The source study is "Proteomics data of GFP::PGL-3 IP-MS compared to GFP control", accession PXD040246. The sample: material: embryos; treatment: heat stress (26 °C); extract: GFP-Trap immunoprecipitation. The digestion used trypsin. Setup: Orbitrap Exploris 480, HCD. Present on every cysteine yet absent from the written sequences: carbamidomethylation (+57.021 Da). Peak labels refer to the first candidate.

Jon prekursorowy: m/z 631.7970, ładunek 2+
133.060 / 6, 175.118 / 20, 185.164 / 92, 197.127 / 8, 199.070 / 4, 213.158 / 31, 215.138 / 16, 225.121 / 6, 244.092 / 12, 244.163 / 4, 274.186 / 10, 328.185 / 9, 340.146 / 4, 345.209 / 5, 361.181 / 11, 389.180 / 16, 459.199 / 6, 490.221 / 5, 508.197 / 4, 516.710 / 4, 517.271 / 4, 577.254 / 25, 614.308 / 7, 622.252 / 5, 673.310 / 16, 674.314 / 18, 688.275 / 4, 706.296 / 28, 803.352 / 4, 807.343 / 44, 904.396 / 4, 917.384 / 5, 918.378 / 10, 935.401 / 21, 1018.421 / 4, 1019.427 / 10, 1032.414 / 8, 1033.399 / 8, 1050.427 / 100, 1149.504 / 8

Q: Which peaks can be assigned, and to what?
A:
- 175.118: y1
- 361.181: y3
- 490.221: y4
- 577.254: y5
- 706.296: y6
- 807.343: y7
- 935.401: y8
- 1050.427: y9
- 1149.504: y10
- 213.158: b2
- 328.185: b3
- 917.384: y8-18
- 918.378: y8-17
- 459.199: y8-18(2+)
- 1032.414: y9-18
- 1033.399: y9-17
- 516.710: y9-18(2+)
- 185.164: a2
- 244.092: DQ internal

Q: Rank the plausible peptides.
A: LVDQTESEADR
Confidence in the match: near certain, 99%
Not ruled out: -

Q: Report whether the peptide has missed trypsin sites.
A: Count: 0.